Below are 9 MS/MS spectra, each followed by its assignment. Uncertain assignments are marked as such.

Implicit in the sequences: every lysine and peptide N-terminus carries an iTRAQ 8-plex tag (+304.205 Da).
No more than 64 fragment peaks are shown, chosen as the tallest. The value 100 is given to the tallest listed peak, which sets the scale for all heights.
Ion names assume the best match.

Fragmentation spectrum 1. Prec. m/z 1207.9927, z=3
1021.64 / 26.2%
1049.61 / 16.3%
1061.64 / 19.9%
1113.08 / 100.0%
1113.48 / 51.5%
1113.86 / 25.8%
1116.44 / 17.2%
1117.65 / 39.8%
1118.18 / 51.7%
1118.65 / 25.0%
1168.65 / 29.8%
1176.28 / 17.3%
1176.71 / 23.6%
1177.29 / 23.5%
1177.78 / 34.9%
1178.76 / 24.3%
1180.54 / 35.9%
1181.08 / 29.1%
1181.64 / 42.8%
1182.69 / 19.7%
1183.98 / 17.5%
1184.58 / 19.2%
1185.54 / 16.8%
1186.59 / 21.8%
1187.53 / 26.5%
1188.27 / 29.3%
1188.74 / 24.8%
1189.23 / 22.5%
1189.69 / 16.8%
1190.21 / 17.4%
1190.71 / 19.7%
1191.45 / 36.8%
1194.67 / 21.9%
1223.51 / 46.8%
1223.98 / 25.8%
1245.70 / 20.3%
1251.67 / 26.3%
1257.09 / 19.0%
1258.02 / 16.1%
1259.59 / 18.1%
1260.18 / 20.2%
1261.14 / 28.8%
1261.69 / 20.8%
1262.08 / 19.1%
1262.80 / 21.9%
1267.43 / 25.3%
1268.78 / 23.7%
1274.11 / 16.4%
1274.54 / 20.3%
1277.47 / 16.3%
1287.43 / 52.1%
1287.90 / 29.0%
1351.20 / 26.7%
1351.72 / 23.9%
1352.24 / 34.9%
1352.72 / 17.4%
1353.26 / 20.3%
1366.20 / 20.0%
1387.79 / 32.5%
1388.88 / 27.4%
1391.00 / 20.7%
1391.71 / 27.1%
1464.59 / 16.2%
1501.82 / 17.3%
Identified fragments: no ion series assigned
Likeliest peptide: unidentified

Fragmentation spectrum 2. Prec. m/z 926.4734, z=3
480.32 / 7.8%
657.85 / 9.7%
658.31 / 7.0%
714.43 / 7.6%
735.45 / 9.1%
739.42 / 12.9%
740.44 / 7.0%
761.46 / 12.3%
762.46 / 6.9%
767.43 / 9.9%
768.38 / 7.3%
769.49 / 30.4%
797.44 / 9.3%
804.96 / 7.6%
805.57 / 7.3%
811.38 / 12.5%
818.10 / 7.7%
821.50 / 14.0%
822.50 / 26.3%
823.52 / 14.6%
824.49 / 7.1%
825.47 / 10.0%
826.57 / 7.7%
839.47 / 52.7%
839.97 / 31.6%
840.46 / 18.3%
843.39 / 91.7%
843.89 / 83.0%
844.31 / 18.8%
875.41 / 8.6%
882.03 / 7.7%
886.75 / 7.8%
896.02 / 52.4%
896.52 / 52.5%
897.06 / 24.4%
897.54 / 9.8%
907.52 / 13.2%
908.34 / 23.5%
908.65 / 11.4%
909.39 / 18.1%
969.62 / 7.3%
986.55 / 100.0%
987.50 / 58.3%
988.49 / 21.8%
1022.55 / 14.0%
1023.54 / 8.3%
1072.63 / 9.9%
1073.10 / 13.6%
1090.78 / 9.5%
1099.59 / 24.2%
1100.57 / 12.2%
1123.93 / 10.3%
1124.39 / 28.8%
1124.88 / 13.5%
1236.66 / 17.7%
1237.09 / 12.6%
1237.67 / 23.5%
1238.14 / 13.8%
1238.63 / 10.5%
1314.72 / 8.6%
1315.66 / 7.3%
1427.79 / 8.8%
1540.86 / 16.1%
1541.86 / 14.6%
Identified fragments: y8 986.55 | y8 isotope 987.50 | b11++ 839.47 | b12++ 896.02 | y9 1099.59 | b18++ 1237.67 | y10 1236.66 | b10 1540.86 | b10 isotope 1541.86 | b6 1022.55 | y9 isotope 1100.57 | b9 1427.79 | b5 875.41 | b8 1314.72 | b6 isotope 1023.54 | b9++ 714.43 | y8-NH3 969.62 | b8 isotope 1315.66
Likeliest peptide: EQQNAFYEILHLPNLTEEQR picked at isotope +1 0.55; else EQQNAFYEILHLPN(deam)LTEEQR 0.20
The extra dalton could be deamidation or an isotope peak.

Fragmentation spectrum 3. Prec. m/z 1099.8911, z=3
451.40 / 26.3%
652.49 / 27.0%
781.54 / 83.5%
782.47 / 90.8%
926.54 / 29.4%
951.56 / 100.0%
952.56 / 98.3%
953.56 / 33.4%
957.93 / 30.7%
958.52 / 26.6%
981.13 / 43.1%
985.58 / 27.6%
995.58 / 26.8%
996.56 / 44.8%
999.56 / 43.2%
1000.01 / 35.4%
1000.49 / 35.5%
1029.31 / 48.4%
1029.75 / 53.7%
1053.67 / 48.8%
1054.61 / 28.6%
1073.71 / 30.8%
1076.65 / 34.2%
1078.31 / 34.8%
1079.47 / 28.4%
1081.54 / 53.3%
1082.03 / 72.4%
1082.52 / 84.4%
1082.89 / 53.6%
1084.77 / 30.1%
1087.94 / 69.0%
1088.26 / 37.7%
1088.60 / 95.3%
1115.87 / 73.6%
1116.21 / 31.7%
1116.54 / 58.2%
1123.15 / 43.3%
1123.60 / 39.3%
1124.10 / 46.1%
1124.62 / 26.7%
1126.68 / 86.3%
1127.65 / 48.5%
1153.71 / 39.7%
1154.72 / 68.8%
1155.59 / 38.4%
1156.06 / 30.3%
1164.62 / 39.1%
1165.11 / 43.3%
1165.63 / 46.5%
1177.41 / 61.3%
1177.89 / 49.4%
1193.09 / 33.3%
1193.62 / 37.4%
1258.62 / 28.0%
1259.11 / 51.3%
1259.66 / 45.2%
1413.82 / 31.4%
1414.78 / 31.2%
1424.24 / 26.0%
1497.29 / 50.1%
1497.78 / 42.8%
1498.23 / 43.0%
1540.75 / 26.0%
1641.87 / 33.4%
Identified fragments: y6 952.56 | y4 782.47 | b7 1126.68 | y8 1154.72 | b20++ 1259.11 | y7 1053.67 | b7 isotope 1127.65 | b17++ 1123.15 | b15-H2O++ or a6 999.56 | y8 isotope 1155.59 | y6 isotope 953.56 | b11 1641.87 | b9 1413.82 | b9 isotope 1414.78 | b14++ 957.93 | b5 926.54 | y7 isotope 1054.61 | y1 451.40 | b23++ 1424.24
Likeliest peptide: YFPDVTVTWEVDGTTQTTGIEN(deam)SK 0.30; else YFPDVTVTWEVDGTTQ(deam)TTGIENSK 0.20; else YFPDVTVTWEVDGTTQTTGIENSK picked at isotope +1 0.10

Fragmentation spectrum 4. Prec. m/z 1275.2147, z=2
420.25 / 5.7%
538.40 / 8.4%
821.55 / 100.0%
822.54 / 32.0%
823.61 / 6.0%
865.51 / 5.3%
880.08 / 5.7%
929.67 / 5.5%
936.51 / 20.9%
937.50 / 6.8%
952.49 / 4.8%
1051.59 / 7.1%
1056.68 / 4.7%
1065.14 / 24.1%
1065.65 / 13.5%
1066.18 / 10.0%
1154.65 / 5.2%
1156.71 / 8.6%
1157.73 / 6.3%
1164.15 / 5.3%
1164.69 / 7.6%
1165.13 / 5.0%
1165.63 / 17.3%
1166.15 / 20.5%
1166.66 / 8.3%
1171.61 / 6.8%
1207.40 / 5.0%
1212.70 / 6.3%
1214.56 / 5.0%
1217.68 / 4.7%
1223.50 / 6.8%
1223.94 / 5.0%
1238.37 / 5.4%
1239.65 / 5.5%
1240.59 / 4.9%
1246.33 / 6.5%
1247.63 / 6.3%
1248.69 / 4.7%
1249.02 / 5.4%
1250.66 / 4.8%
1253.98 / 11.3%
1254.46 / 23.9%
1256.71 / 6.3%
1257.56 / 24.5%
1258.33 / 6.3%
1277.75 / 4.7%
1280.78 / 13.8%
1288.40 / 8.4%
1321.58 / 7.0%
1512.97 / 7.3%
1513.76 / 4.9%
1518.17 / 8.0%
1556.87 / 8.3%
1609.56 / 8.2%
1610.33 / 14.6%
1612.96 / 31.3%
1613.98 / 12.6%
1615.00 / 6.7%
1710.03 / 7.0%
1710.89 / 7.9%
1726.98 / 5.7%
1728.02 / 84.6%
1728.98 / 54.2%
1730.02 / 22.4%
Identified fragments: y5 821.55 | b10 1728.02 | b10 isotope 1728.98 | y5 isotope 822.54 | b9 1612.96 | y14++ 1065.14 | y6 936.51 | b7 1065.65 | b9 isotope 1613.98 | y2 538.40 | y7 1051.59 | b10-H2O 1710.03 | y6 isotope 937.50 | b1 420.25 | b5 865.51 | b6 952.49
Likeliest peptide: N(deam)GFIQSLKDDPSVSK picked at isotope +1 0.80

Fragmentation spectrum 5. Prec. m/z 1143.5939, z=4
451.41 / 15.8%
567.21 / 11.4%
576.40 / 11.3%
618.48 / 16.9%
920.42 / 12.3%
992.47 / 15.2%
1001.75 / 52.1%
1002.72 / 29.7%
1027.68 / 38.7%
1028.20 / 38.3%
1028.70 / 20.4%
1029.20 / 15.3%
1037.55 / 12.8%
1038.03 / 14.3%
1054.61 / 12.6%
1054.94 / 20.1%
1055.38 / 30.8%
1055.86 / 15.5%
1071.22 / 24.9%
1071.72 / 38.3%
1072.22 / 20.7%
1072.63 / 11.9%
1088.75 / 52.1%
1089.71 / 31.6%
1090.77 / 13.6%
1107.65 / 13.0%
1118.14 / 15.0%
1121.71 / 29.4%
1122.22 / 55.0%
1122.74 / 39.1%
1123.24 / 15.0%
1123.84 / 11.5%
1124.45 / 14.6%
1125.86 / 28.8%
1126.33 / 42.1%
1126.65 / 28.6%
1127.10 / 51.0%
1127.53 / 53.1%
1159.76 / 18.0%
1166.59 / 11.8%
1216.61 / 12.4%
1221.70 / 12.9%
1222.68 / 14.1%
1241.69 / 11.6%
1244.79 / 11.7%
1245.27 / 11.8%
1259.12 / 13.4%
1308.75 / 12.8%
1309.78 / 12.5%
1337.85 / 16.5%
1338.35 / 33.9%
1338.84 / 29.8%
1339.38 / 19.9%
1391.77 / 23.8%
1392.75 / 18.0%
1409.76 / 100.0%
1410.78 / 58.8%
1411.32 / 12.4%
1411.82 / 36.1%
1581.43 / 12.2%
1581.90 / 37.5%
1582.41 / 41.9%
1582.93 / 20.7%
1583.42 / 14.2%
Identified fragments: b11 1409.76 | b11 isotope 1410.78 | y6 1001.75 | y7 1088.75 | y16++ 1027.68 | y7 isotope 1089.71 | y6 isotope 1002.72 | y18++ 1121.71 | y17++ 1071.22 | b11-H2O 1391.77 | y8 1159.76 | b3 618.48 | y22++ 1337.85 | y1 451.41 | b22++ 1259.12 | b8 1107.65 | b9 1221.70 | b10 1308.75 | b10 isotope 1309.78 | y23++ 1411.32 | y27++ 1581.43 | y20++ 1244.79
Likeliest peptide: SLLSTGDENSTPGDAFGEM(ox)VTSPLTQLTLQASPLQIVK picked at isotope +1 0.55; else SLLSTGDENSTPGDAFGEM(ox)VTSPLTQ(deam)LTLQASPLQIVK 0.15; else SLLSTGDENSTPGDAFGEM(ox)VTSPLTQLTLQ(deam)ASPLQIVK 0.10

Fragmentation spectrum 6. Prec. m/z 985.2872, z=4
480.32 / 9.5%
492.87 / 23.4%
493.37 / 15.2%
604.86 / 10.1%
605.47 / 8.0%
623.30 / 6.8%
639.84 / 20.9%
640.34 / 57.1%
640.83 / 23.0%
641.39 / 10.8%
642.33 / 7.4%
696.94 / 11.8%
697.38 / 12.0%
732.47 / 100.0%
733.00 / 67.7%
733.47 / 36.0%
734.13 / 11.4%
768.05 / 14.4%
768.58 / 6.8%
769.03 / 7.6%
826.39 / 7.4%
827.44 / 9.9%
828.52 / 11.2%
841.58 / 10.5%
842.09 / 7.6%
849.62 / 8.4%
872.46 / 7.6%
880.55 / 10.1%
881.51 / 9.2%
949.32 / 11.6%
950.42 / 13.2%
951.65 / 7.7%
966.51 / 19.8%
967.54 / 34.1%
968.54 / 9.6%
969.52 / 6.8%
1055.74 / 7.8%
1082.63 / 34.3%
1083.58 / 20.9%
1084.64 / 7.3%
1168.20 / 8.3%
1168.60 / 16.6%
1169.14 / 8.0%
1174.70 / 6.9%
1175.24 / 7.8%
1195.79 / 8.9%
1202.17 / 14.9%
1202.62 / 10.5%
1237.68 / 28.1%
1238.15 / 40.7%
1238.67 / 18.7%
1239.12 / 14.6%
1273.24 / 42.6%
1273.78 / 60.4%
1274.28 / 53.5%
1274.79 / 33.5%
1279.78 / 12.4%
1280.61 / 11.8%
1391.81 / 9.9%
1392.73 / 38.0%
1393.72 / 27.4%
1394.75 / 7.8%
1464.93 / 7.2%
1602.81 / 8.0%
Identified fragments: y11++ 732.47 | b9++ 640.34 | y21++ 1273.24 | b20++ 1237.68 | y6++ 492.87 | y19++ 1168.60 | b19++ 1202.17 | y12++ 768.05 | b9 1279.78 | b9 isotope 1280.61 | b10++ 696.94 | b8++ 604.86 | b12 1602.81 | y7 1055.74
Likeliest peptide: TEADTEQ(deam)QALPLPDLAEQFAPPDVAPPLLIK picked at isotope +1 0.75; else TEADTEQ(deam)Q(deam)ALPLPDLAEQFAPPDVAPPLLIK 0.05

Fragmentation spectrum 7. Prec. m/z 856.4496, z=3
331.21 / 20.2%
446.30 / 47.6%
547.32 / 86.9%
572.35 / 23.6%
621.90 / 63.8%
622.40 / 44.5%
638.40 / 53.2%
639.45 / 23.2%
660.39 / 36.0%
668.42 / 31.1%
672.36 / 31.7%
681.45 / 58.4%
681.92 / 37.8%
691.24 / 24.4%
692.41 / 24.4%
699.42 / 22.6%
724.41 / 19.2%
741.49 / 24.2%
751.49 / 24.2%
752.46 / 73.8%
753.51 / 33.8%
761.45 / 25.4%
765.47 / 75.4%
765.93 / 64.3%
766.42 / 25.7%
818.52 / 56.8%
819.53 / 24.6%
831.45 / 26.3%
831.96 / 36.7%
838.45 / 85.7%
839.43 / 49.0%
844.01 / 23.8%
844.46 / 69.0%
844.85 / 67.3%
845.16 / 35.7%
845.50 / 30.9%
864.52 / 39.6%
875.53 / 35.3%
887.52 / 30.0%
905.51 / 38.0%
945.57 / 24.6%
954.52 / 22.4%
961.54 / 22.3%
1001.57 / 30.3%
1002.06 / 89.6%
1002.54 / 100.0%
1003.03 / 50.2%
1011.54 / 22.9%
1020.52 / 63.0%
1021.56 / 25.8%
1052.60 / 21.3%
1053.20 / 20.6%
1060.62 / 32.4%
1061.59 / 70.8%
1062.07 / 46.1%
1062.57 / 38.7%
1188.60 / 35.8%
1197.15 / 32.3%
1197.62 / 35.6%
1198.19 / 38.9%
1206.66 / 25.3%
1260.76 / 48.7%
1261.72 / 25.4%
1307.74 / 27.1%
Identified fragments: b16-H2O++ 1002.06 | y5 547.32 | b17++ 1061.59 | y10 1020.52 | b10++ 681.45 | y8 818.52 | b3 638.40 | b9 1260.76 | y4 446.30 | b5 864.52 | y9 905.51 | b12++ 831.96 | y6 660.39 | b13++ 875.53 | b7 1060.62 | b20++ 1197.15 | y12 1307.74 | y10 isotope 1021.56 | y7 761.45 | b9 isotope 1261.72 | y11 1206.66 | y8 isotope 819.53 | b15-H2O++ 945.57 | b3 isotope 639.45 | b15++ 954.52 | b6 961.54 | b17-H2O++ 1052.60 | y3 331.21
Likeliest peptide: GYLPEPVTVTWN(deam)SGTLTN(deam)GVR 0.98
PTMs: deamidation on N12 and deamidation on N18
Cleavages seen: 15 of 20
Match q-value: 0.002

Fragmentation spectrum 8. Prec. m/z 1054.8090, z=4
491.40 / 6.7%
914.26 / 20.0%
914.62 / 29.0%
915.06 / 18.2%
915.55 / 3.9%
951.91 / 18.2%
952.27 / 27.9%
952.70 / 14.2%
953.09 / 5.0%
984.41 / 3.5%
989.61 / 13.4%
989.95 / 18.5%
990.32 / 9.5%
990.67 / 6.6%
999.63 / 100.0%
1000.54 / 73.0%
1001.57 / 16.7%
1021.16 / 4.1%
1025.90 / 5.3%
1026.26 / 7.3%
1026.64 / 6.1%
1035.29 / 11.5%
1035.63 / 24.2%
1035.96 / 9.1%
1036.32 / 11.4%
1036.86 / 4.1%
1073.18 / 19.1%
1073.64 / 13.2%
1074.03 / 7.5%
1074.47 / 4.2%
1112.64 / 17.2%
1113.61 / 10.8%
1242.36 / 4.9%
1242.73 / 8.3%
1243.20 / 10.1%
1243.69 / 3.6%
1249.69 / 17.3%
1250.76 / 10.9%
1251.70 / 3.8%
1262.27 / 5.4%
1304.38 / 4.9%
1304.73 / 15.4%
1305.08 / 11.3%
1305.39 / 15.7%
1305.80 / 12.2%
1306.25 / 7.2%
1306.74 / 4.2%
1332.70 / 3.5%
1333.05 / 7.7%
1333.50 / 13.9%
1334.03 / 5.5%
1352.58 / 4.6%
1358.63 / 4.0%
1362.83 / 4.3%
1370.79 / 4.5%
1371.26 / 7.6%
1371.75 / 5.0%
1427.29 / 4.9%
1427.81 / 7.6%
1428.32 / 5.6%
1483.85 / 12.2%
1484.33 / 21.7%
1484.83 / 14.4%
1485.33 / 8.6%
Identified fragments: y8 999.63 | y8 isotope 1000.54 | b16+++ 952.27 | b18+++ 1035.63 | b15+++ 914.26 | b19+++ 1073.18 | b17+++ 989.95 | y10 1249.69 | y9 1112.64 | b25+++ 1305.39 | b17++ 1483.85 | y10 isotope 1250.76 | y9 isotope 1113.61 | y20++ 1243.20 | b2 491.40 | b16++ 1427.29 | b15++ 1370.79 | y11 1362.83
Likeliest peptide: ADNKFNKEQQNAFYEILHLPNLNEEQR picked at isotope +1 0.50; else ADNKFN(deam)KEQQNAFYEILHLPNLNEEQR 0.05; else ADNKFNKEQQN(deam)AFYEILHLPNLNEEQR 0.05; else ADN(deam)KFNKEQQNAFYEILHLPNLNEEQR 0.05

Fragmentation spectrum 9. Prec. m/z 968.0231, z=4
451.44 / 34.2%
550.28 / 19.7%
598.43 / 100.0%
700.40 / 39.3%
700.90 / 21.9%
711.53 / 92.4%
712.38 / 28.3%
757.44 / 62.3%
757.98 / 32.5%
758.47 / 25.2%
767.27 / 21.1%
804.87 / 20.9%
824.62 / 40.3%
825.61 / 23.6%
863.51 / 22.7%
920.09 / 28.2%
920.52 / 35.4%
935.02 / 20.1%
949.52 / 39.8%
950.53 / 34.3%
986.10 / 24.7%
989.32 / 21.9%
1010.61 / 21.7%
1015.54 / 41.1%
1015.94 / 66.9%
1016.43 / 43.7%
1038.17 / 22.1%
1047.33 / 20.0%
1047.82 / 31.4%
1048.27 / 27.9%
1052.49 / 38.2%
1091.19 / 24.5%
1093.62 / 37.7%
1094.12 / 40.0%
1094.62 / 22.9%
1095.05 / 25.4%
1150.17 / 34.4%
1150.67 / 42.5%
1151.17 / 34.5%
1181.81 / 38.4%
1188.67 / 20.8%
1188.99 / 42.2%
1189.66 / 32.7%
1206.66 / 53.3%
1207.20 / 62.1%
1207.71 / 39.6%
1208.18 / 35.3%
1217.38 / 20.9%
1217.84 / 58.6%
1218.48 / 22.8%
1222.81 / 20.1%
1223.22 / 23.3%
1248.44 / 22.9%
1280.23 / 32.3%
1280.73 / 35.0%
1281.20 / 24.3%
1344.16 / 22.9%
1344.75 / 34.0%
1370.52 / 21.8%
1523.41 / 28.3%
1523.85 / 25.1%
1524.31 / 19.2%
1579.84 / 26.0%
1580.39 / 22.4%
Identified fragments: y2 598.43 | y3 711.53 | y14++ 1015.94 | b17++ 1207.20 | b16++ 1150.67 | y4 824.62 | b15++ 1094.12 | b8++ 700.40 | y7 1181.81 | b12++ 920.52 | b18++ 1280.73 | y1 451.44 | b19++ 1344.75 | b9++ 757.98 | b22++ 1523.41 | y3 isotope 712.38 | b23++ 1579.84 | b13++ 986.10 | y4 isotope 825.61
Likeliest peptide: RPLWLNWEN(deam)PDIMSELLFQNNEIIFK 0.30; else RPLWLN(deam)WENPDIMSELLFQNNEIIFK 0.20; else RPLWLNWENPDIMSELLFQ(deam)NNEIIFK 0.15; else RPLWLNWENPDIMSELLFQNNEIIFK picked at isotope +1 0.05

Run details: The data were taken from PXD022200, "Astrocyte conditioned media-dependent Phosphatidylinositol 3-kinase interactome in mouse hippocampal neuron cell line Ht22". Material from Mus musculus was analysed. Light formalin crosslinking, p85 PI3K immunoprecipitation, urea denaturation, TCEP/4-vinylpyridine, trypsin digest, iTRAQ 8plex, pooled; C18 pH 2 cleanup plus high-pH RP fractions; 260-min nano-LC C18, Orbitrap Fusion SPS-MS3 reporter quantification. Sample details: strain: Ht22; material: cells; extract: PI3K p85 immunoprecipitate; mixed channels: astrocyte conditioned media x3, cell-free media x3, blocking-peptide negative control. Digestion was done with trypsin. Note that the data were acquired on Orbitrap Fusion with CID fragmentation. Fragment masses are of low resolution, good to about 0.5 m/z.